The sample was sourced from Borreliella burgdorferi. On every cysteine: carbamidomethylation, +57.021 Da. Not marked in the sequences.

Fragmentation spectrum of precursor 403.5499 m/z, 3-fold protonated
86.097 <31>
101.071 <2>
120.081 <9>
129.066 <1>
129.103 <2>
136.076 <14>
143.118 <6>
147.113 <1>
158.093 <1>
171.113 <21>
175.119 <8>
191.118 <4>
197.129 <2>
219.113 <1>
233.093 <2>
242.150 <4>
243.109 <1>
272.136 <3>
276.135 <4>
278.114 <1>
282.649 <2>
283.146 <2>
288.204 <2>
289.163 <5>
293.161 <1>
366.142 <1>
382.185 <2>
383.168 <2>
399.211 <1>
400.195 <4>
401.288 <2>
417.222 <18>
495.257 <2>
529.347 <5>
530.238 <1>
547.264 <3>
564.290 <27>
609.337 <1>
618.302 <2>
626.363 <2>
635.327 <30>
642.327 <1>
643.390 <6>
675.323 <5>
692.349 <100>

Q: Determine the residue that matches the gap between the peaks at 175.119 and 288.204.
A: Delta = 113.085; match: leucine or isoleucine (L/I) (residue mass 113.084).

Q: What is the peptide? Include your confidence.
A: M(ox)RLFAGDNLR
P(correct): 0.85

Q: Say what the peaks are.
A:
86.10 → L/I immonium
101.07 → internal-AG-CO
120.08 → F immonium
129.07 → internal-AG
158.09 → y1-NH3
175.12 → y1
191.12 → internal-FA-CO
219.11 → internal-FA
276.14 → internal-FAG
282.65 → b4²⁺
283.15 → b4²⁺+i
288.20 → y2
399.21 → b3-H2O
400.20 → b3-NH3
417.22 → b3
547.26 → b4-NH3
564.29 → b4
618.30 → b5-NH3
635.33 → b5
675.32 → b6-NH3
692.35 → b6

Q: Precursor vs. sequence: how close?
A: A theoretical m/z of 403.5450 puts the error at +12.1 ppm.

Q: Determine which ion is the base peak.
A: m/z 692.349 is due to b6, that is, the first 6 residues (MRLFAG), charge 1+.

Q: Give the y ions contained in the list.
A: y1 and y2.